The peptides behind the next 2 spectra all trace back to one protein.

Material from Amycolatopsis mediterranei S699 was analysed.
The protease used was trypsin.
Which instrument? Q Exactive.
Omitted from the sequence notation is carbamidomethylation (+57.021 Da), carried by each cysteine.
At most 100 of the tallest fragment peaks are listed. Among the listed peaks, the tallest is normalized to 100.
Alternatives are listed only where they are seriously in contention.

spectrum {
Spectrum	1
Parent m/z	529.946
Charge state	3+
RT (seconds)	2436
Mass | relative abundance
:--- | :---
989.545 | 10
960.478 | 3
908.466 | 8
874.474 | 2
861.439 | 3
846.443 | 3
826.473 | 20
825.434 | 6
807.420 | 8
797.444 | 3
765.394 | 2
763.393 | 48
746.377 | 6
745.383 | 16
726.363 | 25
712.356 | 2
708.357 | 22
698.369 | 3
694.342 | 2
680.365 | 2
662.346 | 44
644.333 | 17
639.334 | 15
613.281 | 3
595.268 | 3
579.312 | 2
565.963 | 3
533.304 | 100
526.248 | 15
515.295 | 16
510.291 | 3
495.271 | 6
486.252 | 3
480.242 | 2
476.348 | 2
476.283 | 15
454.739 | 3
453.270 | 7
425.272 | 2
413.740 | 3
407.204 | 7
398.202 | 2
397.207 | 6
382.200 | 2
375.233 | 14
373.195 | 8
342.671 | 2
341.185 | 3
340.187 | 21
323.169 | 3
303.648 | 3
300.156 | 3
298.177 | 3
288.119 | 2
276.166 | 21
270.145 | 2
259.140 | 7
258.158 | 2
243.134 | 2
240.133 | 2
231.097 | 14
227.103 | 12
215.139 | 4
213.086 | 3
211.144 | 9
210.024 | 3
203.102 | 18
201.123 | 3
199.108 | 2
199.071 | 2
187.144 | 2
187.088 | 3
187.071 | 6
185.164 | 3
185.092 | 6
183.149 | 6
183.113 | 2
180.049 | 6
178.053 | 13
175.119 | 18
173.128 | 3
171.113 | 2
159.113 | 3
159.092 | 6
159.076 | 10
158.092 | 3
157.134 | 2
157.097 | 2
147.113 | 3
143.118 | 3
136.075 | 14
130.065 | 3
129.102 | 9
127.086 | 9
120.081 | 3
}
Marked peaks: 175.119 -> y1+ +R, 276.166 -> y2+ +T, 375.233 -> y3+ +V, 476.283 -> y4+ +T, 533.304 -> y5+ +G, 662.346 -> y6+ +E, 763.393 -> y7+ +T, 382.200 -> y7++, 211.144 -> b2+ +LP, 340.187 -> b3+ +E, 453.270 -> b4+ +L, 510.291 -> b5+ +G, 639.334 -> b6+ +E, 726.363 -> b7+ +S, 825.434 -> b8+ +V, 158.092 -> y1-NH3+, 258.158 -> y2-H2O+, 259.140 -> y2-NH3+, 515.295 -> y5-H2O+, 644.333 -> y6-H2O+, 745.383 -> y7-H2O+, 373.195 -> y7-H2O++, 708.357 -> b7-H2O+, 807.420 -> b8-H2O+, 908.466 -> b9-H2O+, 183.149 -> a2+, 425.272 -> a4+, 698.369 -> a7+, 797.444 -> a8+, 143.118 -> LG-CO internal, 159.076 -> GT internal, 171.113 -> LG internal, 173.128 -> VT-CO internal, 183.113 -> VT-H2O internal, 187.071 -> GE internal, 199.108 -> PE-CO internal, 201.123 -> VT internal, 203.102 -> TE-CO internal, 213.086 -> TE-H2O internal, 215.139 -> EL-CO internal, 227.103 -> PE internal, 231.097 -> TE internal, 243.134 -> EL internal, 288.119 -> TEG internal, 300.156 -> ELG internal, 397.207 -> PELG internal, 526.248 -> PELGE internal, 613.281 -> PELGES internal
Matches:
- LPELGESVTEGTVTR (confidence 99%)

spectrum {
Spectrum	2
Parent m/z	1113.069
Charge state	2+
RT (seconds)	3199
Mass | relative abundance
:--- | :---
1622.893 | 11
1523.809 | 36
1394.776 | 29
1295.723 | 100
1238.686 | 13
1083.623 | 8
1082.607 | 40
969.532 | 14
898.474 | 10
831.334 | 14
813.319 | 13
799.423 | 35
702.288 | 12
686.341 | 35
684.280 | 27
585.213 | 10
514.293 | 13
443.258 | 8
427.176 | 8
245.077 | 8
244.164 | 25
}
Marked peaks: 244.164 -> y2+ +PK, 443.258 -> y5+ +GAA, 514.293 -> y6+ +A, 686.341 -> y8+ +GD, 799.423 -> y9+ +I, 969.532 -> y11+ +AV, 1082.607 -> y12+ +L, 1238.686 -> y14+ +GV, 1295.723 -> y15+ +G, 1394.776 -> y16+ +V, 1523.809 -> y17+ +E, 1622.893 -> y18+ +V, 702.288 -> b7+, 831.334 -> b8+ +E, 585.213 -> b6-H2O+, 684.280 -> b7-H2O+, 813.319 -> b8-H2O+, 245.077 -> ED internal
Matches:
- AGEDETVEVGGVLAVIGDAGAAPK (confidence 99%)

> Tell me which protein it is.
Dihydrolipoamide acetyltransferase component of pyruvate dehydrogenase complex (RAM_11045, A0A9R0NU52).

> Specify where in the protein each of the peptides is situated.
LPELGESVTEGTVTR (7-21), AGEDETVEVGGVLAVIGDAGAAPK (192-215).

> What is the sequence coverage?
The protein has 597 residues and they cover 39 of them (7%).